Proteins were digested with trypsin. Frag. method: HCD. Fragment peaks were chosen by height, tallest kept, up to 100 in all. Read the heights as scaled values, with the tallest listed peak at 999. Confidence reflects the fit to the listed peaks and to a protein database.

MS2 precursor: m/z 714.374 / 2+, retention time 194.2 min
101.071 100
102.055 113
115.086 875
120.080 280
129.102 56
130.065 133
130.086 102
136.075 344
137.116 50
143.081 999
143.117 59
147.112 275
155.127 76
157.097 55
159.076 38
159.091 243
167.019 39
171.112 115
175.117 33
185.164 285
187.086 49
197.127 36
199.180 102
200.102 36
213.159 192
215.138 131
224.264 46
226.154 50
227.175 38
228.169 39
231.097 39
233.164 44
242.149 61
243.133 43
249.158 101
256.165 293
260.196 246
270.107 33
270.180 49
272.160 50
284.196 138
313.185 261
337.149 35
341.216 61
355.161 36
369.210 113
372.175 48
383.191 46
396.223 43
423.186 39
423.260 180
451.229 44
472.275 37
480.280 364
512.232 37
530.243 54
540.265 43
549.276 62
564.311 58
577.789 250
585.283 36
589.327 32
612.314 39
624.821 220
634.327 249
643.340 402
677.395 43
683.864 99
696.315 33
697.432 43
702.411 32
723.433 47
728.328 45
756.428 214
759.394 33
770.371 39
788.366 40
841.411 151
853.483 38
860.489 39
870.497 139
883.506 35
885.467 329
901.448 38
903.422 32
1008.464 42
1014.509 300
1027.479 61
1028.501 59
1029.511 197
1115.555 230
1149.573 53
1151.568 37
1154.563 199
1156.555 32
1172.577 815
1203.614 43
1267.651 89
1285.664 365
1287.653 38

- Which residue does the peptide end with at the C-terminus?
  The residue is lysine (K).

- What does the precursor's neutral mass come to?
  M = (m/z − 1.00728) × 2 = 1426.733 Da.

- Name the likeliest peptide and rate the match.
  [Carbamyl]-VLGTEELYGYLK (almost certain)

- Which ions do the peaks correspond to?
  immonium E at 102.055; a1+ at 115.086; y1-H2O+ at 129.102; y1-NH3+ at 130.086; immonium Y at 136.075; b1+ at 143.081; internal LG-CO at 143.117; y1+ at 147.112; internal GT at 159.076; internal LG at 171.112; internal EL-CO at 215.138; a2+ at 228.169; internal TE at 231.097; internal EL at 243.133; b2+ at 256.165; y2+ at 260.196; internal LGT at 272.160; b3+ at 313.185; internal EEL at 372.175; b4-H2O+ at 396.223; y3+ at 423.260; y4+ at 480.280; y9-H2O++ at 549.276; y10-H2O++ at 577.789; y11-H2O++ at 634.327; y5+ at 643.340; y6+ at 756.428; y7+ at 885.467; y8+ at 1014.509; y9+ at 1115.555; y10-H2O+ at 1154.563; y10+ at 1172.577; y11-H2O+ at 1267.651; y11+ at 1285.664

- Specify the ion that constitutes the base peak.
  The peak at m/z 143.081 is b1+: the first residue (V), charge 1+.

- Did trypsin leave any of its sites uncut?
  There are none.